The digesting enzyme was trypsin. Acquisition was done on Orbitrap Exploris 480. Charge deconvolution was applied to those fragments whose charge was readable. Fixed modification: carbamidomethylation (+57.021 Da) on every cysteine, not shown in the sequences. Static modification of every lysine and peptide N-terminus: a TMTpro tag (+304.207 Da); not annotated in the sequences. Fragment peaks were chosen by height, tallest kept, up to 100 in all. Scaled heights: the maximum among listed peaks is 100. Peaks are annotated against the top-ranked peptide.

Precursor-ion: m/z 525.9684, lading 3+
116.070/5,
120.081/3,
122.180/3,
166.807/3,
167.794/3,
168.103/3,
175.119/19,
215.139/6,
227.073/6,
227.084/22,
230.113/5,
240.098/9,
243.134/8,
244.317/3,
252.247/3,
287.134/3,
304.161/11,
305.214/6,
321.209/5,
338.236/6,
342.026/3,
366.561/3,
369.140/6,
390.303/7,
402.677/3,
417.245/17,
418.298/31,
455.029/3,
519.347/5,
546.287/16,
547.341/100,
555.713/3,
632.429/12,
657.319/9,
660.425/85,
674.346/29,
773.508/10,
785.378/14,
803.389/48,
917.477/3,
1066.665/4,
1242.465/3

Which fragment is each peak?
175.12 -> y(1), 304.16 -> y(2), 417.25 -> y(3), 546.29 -> y(4), 674.35 -> y(5), 803.39 -> y(6), 418.30 -> b(1), 547.34 -> b(2), 660.43 -> b(3), 773.51 -> b(4), 287.13 -> y(2)-NH3, 657.32 -> y(5)-NH3, 785.38 -> y(6)-H2O, 390.30 -> a(1), 519.35 -> a(2), 632.43 -> a(3), 215.14 -> internal EL-CO, 243.13 -> internal EL, 305.21 -> cleaved tag

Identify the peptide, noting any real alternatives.
LELIEQEIER
Probability: 99%

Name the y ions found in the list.
y1, y2, y3, y4, y5 and y6.

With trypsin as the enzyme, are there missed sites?
It has none.

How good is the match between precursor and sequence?
Calculated m/z 525.9686 implies an error of -0.4 ppm.

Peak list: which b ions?
b1, b2, b3 and b4.